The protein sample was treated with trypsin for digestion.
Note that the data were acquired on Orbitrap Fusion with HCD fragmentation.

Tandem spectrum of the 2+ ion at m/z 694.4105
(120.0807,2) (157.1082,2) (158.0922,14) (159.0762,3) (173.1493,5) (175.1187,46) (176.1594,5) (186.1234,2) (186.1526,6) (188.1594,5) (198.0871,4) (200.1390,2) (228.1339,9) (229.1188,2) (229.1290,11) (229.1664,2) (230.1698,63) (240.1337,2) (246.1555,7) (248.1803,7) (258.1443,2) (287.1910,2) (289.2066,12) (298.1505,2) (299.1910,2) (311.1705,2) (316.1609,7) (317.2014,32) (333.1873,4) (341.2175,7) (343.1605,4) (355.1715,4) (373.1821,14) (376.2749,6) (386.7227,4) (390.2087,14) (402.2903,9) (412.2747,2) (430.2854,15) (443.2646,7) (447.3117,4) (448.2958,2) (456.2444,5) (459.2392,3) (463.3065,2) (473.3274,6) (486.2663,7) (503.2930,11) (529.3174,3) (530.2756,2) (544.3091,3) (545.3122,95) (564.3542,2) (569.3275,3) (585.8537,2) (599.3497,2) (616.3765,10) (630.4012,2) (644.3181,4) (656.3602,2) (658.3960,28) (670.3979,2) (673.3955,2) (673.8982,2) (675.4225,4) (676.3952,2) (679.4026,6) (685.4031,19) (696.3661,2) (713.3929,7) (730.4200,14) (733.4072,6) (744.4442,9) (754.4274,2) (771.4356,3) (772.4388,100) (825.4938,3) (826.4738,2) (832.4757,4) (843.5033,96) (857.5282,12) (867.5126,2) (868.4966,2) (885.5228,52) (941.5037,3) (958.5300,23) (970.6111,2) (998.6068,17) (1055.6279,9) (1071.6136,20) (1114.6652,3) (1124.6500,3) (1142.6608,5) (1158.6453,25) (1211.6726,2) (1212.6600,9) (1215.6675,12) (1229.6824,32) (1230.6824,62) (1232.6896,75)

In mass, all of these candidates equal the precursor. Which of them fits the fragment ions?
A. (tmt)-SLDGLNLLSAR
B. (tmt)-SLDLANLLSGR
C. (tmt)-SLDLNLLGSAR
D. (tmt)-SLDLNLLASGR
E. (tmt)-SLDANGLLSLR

C, that is, (tmt)-SLDLNLLGSAR. Matched fragment ions of the b and y series: 12 for A, 9 for B, 19 for C, 15 for D and 7 for E.

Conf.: high
Fragment assignments: b5 (772.4388) | y8 (843.5033) | b3 (545.3122) | cleaved tag (230.1698) | b6 (885.5228) | y1 (175.1187) | b1 (317.2014) | b4 (658.3960) | y9 (958.5300) | y10 (1071.6136) | precursor-H2O++ (685.4031) | b7 (998.6068) | b2 (430.2854) | y4-NH3 (373.1821) | y4 (390.2087) | y7 (730.4200) | y1-NH3 (158.0922) | a1 (289.2066) | a6 (857.5282) | y5 (503.2930) | y2-NH3 (229.1290) | y6 (616.3765) | b8 (1055.6279) | int. LN (228.1339) | a2 (402.2903) | a5 (744.4442) | y7-NH3 (713.3929) | y2 (246.1555) | y5-NH3 (486.2663) | int. LNL (341.2175) | y3-NH3 (316.1609) | int. LDLN (456.2444) | b9 (1142.6608) | int. DLN (343.1605) | y3 (333.1873) | b9-H2O (1124.6500) | y8-H2O (825.4938) | y9-NH3 (941.5037) | int. SA (159.0762) | a9 (1114.6652) | y6-NH3 (599.3497) | y8-NH3 (826.4738) | y1-H2O (157.1082) | b5-H2O (754.4274) | b6-H2O (867.5126) | b2-H2O (412.2747) | int. LN-CO (200.1390) | int. LGS-H2O (240.1337) | a7 (970.6111) | int. LGS (258.1443) | a4 (630.4012) | int. LD (229.1188) | b6-NH3 (868.4966)